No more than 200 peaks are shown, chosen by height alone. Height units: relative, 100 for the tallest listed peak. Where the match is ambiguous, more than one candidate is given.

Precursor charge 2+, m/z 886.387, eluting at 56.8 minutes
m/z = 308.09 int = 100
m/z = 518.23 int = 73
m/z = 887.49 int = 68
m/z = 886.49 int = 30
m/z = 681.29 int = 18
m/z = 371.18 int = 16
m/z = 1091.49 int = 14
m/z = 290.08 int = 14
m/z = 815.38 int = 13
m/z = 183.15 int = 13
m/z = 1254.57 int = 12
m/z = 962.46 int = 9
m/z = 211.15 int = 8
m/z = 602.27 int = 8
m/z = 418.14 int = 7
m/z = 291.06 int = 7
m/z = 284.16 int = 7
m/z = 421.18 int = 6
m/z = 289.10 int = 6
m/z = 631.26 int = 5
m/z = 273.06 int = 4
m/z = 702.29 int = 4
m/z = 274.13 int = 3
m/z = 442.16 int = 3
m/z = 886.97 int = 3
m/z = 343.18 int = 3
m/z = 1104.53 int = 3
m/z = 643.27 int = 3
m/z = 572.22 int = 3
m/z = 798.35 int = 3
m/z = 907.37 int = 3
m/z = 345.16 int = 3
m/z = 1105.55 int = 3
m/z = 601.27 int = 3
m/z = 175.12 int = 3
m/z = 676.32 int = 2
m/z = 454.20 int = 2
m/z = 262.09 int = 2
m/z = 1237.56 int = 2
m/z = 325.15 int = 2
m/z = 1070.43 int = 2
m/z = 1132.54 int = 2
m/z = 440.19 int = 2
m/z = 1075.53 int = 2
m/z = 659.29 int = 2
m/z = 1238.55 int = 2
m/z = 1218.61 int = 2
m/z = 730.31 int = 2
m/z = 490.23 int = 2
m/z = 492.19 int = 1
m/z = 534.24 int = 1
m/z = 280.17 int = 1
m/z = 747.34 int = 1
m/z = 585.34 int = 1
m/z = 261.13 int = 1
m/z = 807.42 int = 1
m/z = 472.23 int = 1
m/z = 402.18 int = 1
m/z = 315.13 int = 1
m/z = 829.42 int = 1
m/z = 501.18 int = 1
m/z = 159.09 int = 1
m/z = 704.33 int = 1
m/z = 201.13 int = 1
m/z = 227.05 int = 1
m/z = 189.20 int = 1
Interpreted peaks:
y2+ +C[Carbamidomethyl]E: 308.09
y3+ +I: 421.18
y4+ +P: 518.23
y5+ +Y: 681.29
b3+ +AIC[Carbamidomethyl]: 345.16
b5+ +QE: 602.27
b6+ +G: 659.29
b7+ +K[Formyl]: 815.38
b8+ +F: 962.46
b9+ +E: 1091.49
b10+ +Y: 1254.57
b11++ +P: 676.32
y2-H2O+: 290.08
b7-NH3+: 798.35
internal PI-CO: 183.15
internal PI: 211.15
internal YP: 261.13
internal IC[Carbamidomethyl]: 274.13
internal C[Carbamidomethyl]Q: 289.10
internal QEG: 315.13
internal PIC[Carbamidomethyl]: 371.18
internal IC[Carbamidomethyl]Q: 402.18
internal C[Carbamidomethyl]QE: 418.14
internal FEY: 440.19
internal EGK[Formyl]F: 490.23
internal YPIC[Carbamidomethyl]: 534.24
Match: AIC[Carbamidomethyl]QEGK[Formyl]FEYPIC[Carbamidomethyl]E (90%)
Modified residues: carbamidomethylation on C3, formylation on K7 and carbamidomethylation on C13
Formula: C77H114N18O26S2
Intensity explained: 64%
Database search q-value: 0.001
Protein match: Complement factor H-related protein 5 (CFHR5, Q9BXR6)
Protein's organism: Homo sapiens
Neutral mass: 1770.759 Da

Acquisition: Organism(s): Homo sapiens. Experimental condition: material: laser-microdissected glomeruli (FFPE kidney biopsy); clinical group: C3 glomerulonephritis. Peptides were produced with trypsin as the protease.